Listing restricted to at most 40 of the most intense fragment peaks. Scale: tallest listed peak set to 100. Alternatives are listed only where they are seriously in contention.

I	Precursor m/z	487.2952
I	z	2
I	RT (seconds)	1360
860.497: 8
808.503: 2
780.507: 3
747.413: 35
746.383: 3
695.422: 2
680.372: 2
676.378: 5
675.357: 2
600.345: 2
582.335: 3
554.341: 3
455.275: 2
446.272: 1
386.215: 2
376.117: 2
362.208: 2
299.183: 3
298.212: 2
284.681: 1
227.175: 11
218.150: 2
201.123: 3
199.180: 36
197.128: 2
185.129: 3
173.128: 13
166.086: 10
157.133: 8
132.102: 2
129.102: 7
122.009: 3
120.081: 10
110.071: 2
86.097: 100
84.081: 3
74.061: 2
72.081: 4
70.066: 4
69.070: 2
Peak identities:
166.086	y1
362.208	y3
676.378	y6
747.413	y7
860.497	y8
227.175	b2
298.212	b3
808.503	b8
199.180	a2
780.507	a8
157.133	internal LA-CO
185.129	internal LA
197.128	internal PV
299.183	internal AAR
386.215	internal AARS
70.066	immonium P
72.081	immonium V
86.097	immonium L/I
120.081	immonium F
Top hit: ILAARSPVF - 99%
Calculated monoisotopic mass: 972.5757 Da
Precursor error: +0.2 ppm
Matched intensity: 80%
Bonds covered: 5 of 8
Protein's organism: Homo sapiens
Residues the ladder does not order: A4-S6, P7-V8

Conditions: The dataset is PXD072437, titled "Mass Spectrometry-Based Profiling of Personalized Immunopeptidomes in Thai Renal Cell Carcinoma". Sample source (organism): Homo sapiens. Sample conditions: material: kidney tumour tissue; clinical group: renal cell carcinoma; extract: HLA class I immunopeptides (W6/32 immunoprecipitation); fraction: 3. Protease digestion: not performed. Which instrument? Q Exactive HF.